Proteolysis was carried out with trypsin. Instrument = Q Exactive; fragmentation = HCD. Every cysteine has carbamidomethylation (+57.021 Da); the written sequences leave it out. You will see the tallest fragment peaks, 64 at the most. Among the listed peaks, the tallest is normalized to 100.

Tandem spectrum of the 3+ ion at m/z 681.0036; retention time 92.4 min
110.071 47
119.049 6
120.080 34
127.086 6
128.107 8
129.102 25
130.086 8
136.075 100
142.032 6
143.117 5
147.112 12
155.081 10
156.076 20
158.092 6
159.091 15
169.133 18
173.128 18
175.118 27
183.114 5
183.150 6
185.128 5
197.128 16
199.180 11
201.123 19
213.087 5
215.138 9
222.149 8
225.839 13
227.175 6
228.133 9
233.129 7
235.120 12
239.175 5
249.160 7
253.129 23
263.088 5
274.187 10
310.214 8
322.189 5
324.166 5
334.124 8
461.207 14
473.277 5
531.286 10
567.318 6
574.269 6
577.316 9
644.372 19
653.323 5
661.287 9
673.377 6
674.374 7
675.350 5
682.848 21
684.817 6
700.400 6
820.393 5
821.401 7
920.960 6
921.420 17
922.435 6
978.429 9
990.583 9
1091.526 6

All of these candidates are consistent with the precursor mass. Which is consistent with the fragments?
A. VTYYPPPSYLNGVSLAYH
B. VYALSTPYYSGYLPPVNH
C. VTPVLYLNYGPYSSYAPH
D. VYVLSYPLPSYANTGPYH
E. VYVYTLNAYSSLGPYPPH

Chosen: C (VTPVLYLNYGPYSSYAPH).

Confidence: 99%
Ion assignments:
y1: 156.076
y2: 253.129
y3: 324.166
y5: 574.269
y6: 661.287
y8: 921.420
y8(2+): 461.207
y9: 978.429
y12(2+): 684.817
y16(2+): 920.960
b2: 201.123
y2-H2O: 235.120
b2-H2O: 183.114
a2: 173.128
int(PVL): 310.214
int(PVLY): 473.277
int(PVLYLN): 700.400
imm H: 110.071
imm Y: 136.075